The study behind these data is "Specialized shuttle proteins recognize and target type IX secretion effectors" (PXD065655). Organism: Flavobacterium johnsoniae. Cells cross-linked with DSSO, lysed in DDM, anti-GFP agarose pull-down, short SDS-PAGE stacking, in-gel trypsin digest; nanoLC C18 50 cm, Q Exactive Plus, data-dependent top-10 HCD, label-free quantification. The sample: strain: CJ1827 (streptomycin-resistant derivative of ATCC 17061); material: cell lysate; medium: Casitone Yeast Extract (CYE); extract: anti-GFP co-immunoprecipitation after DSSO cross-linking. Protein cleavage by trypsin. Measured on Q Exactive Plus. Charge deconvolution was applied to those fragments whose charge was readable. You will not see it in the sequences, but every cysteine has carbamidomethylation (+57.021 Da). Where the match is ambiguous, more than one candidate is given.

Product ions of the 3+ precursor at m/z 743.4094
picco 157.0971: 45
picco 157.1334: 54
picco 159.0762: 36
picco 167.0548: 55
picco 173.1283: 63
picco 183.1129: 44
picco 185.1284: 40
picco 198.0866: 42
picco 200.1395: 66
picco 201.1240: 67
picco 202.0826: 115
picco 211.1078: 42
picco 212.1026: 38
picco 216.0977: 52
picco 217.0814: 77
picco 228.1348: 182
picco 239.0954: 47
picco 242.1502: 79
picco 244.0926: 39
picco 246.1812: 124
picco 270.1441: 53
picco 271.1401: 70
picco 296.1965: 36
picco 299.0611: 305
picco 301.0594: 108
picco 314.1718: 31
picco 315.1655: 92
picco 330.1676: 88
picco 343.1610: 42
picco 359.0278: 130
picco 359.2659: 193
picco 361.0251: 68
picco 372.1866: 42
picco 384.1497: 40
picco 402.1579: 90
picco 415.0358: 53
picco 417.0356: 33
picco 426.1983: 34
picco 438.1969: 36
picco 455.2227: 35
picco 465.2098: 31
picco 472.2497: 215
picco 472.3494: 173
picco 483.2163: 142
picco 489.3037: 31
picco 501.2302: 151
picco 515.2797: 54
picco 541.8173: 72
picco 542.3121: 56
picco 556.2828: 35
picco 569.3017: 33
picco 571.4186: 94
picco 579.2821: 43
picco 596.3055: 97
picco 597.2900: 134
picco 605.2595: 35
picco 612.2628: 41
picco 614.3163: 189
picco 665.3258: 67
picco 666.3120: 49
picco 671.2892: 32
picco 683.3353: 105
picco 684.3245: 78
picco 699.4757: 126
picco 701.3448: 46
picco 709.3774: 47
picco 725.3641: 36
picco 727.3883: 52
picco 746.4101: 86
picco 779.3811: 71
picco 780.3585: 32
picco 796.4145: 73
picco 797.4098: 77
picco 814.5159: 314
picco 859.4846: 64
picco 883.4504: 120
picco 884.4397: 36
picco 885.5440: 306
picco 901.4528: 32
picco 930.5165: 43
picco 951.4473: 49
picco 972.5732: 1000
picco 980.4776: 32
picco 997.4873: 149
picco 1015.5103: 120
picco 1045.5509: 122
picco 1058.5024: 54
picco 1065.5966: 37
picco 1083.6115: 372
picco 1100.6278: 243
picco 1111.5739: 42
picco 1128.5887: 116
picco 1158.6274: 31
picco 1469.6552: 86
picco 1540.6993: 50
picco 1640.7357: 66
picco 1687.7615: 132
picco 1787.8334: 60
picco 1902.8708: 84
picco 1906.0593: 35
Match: VGNTELSISNLQSADQVLLVK
Confidence: very strong
Competing matches: none in contention
Mods: none | Monoisotopic mass: 2227.2060 Da | Precursor error: +0.2 ppm | Share of listed intensity explained: 61% | Taxon: Flavobacterium johnsoniae | Order not shown by the fragments: V1-G2, I8-S9, A14-D15, V20-K21
Annotation: y9 = 972.57; y10-NH3 = 1083.61; y8 = 885.54; y10 = 1100.63; y3 = 359.27; b6 = 614.32; internal-NL = 228.13; y4 = 472.35; b5 = 501.23; b10-H2O = 997.49; b5-H2O = 483.22; b6-NH3 = 597.29; y6 = 699.48; y2 = 246.18; b10 = 1015.51; b9-H2O = 883.45; b11 = 1128.59; internal-SN = 202.08; b7-H2O = 683.34; b6-H2O = 596.31; y5 = 571.42; internal-ISN = 315.17; internal-ELS = 330.17; internal-LQ = 242.15; b7-NH3 = 684.32; b8-NH3 = 797.41; b8-H2O = 796.41; y10-H2O(2+) = 541.82; b3 = 271.14; internal-LS = 201.12; internal-NL-CO = 200.14; internal-LS-CO = 173.13; y10-NH3(2+) = 542.31; internal-NT = 216.10; b7 = 701.34; b2 = 157.10; internal-LS-H2O = 183.11; internal-DQV = 343.16; b11-NH3 = 1111.57; internal-NT-H2O = 198.09; b4 = 372.19; internal-DQ = 244.09; b9-NH3 = 884.44; internal-SA = 159.08; b9 = 901.45